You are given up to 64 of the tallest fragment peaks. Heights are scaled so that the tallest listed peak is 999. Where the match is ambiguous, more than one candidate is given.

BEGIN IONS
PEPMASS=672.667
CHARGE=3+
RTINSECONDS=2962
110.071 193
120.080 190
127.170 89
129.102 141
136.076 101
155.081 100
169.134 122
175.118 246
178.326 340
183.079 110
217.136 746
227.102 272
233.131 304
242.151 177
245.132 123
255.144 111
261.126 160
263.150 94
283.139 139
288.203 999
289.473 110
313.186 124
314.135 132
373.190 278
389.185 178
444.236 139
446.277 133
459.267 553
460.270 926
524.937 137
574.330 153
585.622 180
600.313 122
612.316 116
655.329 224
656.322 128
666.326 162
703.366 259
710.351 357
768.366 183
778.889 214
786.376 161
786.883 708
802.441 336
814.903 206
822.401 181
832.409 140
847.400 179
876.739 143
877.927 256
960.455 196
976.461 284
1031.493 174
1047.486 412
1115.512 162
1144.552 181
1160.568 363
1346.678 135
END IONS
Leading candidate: not identified
Precursor neutral mass: 2014.979 Da

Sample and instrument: The sample was sourced from Homo sapiens. Experimental condition: strain: HEK293T; material: cells; treatment: bait: NME4. The protease here was trypsin. Fragmentation by HCD; spectra measured on Q Exactive HF.